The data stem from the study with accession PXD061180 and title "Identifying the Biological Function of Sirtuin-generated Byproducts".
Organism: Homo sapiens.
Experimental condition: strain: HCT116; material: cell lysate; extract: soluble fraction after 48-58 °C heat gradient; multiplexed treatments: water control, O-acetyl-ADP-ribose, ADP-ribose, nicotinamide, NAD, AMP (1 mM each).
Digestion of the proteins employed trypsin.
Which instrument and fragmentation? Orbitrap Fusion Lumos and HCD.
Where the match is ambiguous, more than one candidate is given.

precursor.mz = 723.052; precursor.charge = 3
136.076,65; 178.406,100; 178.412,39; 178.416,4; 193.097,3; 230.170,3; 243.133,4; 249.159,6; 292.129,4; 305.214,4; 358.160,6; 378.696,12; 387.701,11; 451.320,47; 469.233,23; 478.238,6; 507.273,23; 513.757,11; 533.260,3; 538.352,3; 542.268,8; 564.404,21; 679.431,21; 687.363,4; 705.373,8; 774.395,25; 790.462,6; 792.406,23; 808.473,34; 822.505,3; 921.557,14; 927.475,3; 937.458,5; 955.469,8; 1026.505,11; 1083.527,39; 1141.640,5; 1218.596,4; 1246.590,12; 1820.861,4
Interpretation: (tmtpro)-SDPTSYAGYIEDLK(tmtpro)
ID confidence: confident
Modified residues: a TMTpro tag on the N-terminus and a TMTpro tag on K14; Molecular formula: C85[13C]14H153N17[15N]4O32; Monoisotopic mass: 2166.1342 Da; Protein match: Sodium/potassium-transporting ATPase subunit beta-3 (ATP1B3, P54709); Location: 98-111; Organism: Homo sapiens; Neutral mass: 2166.134 Da; Order not shown by the fragments: S1-D2, P3-T4
Fragment annotation: y1 = 451.320; y2 = 564.404; y3 = 679.431; y4 = 808.473; y5 = 921.557; y7 = 1141.640; b2 = 507.273; b4 = 705.373; b5 = 792.406; b6 = 955.469; b7 = 1026.505; b8 = 1083.527; b9 = 1246.590; y4-H2O = 790.462; b4-H2O = 687.363; b5-H2O = 774.395; b6-H2O = 937.458; a6 = 927.475; a9 = 1218.596; internal-IE = 243.133; internal-YAG = 292.129; internal-IED = 358.160; Y immonium = 136.076; whole tag = 305.214